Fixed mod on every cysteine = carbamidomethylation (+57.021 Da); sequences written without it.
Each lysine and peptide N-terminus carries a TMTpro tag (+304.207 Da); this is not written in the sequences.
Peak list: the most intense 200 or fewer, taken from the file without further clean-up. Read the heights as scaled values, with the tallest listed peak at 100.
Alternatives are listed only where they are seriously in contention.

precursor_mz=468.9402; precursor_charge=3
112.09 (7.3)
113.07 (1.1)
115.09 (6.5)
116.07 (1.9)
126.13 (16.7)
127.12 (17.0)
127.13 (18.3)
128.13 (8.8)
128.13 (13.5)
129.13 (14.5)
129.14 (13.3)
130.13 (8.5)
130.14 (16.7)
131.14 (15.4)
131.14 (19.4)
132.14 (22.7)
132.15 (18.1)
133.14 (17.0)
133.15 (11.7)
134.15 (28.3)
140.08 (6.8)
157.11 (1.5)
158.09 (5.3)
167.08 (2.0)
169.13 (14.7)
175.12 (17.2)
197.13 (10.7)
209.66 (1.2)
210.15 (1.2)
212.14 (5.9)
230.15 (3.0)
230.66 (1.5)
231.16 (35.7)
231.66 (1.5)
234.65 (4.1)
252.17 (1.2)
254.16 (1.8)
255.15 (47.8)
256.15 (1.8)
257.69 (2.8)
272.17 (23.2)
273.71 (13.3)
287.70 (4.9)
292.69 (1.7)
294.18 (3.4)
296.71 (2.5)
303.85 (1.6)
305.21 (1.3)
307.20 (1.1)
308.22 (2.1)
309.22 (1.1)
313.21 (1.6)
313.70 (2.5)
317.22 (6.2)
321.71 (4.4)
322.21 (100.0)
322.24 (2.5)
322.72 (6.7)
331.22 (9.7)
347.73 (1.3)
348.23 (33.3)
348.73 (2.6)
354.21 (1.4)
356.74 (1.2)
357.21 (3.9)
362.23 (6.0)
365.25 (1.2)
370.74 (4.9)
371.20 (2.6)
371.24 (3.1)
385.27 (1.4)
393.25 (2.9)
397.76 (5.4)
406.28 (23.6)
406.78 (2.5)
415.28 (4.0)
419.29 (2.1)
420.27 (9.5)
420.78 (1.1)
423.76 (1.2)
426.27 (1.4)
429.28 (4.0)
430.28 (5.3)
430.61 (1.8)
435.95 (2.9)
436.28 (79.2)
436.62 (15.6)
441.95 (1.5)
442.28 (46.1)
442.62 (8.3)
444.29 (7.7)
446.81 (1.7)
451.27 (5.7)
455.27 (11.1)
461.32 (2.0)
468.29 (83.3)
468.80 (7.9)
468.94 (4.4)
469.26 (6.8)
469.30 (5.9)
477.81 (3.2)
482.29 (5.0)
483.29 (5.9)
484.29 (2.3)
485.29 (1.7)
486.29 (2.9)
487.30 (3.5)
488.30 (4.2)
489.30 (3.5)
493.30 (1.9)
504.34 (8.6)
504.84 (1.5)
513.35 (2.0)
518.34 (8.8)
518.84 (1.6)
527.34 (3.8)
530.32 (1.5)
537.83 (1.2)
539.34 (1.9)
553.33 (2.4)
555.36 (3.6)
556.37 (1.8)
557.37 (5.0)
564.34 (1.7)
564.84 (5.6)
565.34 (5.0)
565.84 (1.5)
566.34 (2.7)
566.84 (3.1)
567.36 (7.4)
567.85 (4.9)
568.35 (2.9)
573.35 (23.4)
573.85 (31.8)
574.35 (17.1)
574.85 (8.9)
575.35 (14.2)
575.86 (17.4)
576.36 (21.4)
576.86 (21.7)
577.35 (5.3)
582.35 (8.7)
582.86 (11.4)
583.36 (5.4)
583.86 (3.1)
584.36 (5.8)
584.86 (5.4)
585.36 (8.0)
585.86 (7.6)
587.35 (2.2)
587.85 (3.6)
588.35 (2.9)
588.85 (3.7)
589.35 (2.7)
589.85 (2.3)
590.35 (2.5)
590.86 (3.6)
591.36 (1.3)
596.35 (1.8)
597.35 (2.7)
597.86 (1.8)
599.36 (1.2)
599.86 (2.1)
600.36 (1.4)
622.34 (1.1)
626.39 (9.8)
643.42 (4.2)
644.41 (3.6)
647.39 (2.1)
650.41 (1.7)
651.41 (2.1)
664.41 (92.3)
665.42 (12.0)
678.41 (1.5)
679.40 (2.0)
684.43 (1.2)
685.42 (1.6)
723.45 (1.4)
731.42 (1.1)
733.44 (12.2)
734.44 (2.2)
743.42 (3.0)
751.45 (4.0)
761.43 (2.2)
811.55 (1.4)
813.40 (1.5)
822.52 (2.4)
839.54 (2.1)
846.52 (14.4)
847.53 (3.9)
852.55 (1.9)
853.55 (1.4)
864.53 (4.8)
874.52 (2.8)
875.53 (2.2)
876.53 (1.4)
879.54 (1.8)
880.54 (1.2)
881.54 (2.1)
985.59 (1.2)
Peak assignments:
mz,ion
175.12,y1
272.17,y2
234.65,y4²⁺
567.36,y5
664.41,y6
461.32,b1
231.16,b1²⁺
287.70,b2²⁺
371.20,b3²⁺
157.11,y1-H2O
158.09,y1-NH3
254.16,y2-H2O
255.15,y2-NH3
354.21,y3-NH3
451.27,y4-NH3
647.39,y6-NH3
733.44,y7-H3PO4
813.40,y7-H2O
846.52,y8-H3PO4
423.76,y8-H3PO4²⁺
557.37,b2-NH3
643.42,b3-H3PO4
322.21,b3-H3PO4²⁺
370.74,b4-H3PO4²⁺
839.54,b5-H3PO4
420.27,b5-H3PO4²⁺
518.34,b7-H3PO4²⁺
436.28,parent-H3PO4³⁺
468.94,parent³⁺
169.13,internal PV-CO
197.13,internal PV
294.18,internal PVP
393.25,internal PVPV
112.09,immonium R-NH3
305.21,whole tag
126.13,tag reporter
127.12,tag reporter
127.13,tag reporter
128.13,tag reporter
128.13,tag reporter
129.13,tag reporter
129.14,tag reporter
130.13,tag reporter
130.14,tag reporter
131.14,tag reporter
131.14,tag reporter
132.14,tag reporter
132.15,tag reporter
133.14,tag reporter
133.15,tag reporter
134.15,tag reporter
231.66,b1²⁺ iso1
256.15,y2-NH3 iso1
322.72,b3-H3PO4²⁺ iso1
371.24,b4-H3PO4²⁺ iso1
420.78,b5-H3PO4²⁺ iso1
436.62,parent-H3PO4³⁺ iso1
518.84,b7-H3PO4²⁺ iso1
665.42,y6 iso1
734.44,y7-H3PO4 iso1
847.53,y8-H3PO4 iso1
Sequence: RLS(+79.97)PVPVPR (99%)
Cleavages seen: 7 of 8 | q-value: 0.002 | Protein match: RNA-binding protein Raly (RALY, Q9UKM9) | Residues: 133-141 | Organism: Homo sapiens | Measured neutral mass: 1403.799 Da | Order taken from the database: P6-V7

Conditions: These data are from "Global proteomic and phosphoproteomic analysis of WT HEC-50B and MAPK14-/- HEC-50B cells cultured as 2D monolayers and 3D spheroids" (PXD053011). Sample origin: Homo sapiens. Sample conditions: strain: HEC-50B; material: cells; time: 12 days culture; extract: phosphopeptides (Fe-NTA enrichment); mixed conditions: wild type and MAPK14 knockout, 2D monolayer and 3D spheroid; fraction: 3. The protease here was trypsin. The instrument was Orbitrap Exploris 480, and the fragmentation method was HCD.